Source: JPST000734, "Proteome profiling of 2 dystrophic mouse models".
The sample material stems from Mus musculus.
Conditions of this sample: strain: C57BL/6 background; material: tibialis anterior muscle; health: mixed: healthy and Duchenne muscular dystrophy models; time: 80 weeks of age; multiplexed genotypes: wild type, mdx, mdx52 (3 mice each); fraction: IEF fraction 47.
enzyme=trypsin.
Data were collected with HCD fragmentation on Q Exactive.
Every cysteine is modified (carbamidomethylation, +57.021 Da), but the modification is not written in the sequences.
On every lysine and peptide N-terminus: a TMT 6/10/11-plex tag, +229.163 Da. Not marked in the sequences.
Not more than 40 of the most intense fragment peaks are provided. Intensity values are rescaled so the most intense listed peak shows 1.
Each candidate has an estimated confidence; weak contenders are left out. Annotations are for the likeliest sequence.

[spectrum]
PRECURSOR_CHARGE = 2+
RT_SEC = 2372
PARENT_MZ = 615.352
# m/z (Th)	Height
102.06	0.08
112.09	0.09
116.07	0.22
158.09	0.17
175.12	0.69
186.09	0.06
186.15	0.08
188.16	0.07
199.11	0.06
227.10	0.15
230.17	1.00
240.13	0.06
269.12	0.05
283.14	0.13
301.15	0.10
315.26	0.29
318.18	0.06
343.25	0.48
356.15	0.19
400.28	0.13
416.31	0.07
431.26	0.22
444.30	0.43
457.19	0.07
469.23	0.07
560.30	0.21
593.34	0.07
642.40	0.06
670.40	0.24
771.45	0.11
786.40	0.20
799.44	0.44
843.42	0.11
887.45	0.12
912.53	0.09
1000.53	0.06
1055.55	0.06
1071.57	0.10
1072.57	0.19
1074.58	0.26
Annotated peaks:
- y1, 175.12
- y2, 318.18
- y3, 431.26
- y4, 560.30
- y6, 786.40
- y7, 887.45
- b1, 343.25
- b2, 444.30
- b4, 670.40
- b5, 799.44
- b6, 912.53
- y1-17, 158.09
- y2-17, 301.15
- a1, 315.26
- a2, 416.31
- a4, 642.40
- a5, 771.45
- TP internal, 199.11
- PE internal, 227.10
- PEE internal, 356.15
- TPEE internal, 457.19
- PEEI internal, 469.23
- imm. E, 102.06
- imm. R-17, 112.09
- tag ion, 230.17
Peptide call: LTPEEIE[+14.0157]R
Posterior probability: 90%
Monoisotopic mass: 1228.6866 Da; Matched intensity: 78%; Bonds covered: 6 of 7; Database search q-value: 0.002; Protein match: Endoplasmic reticulum chaperone BiP (Hspa5, P20029); Protein positions: 534-541; Order not fixed by the main ion series: P3-E4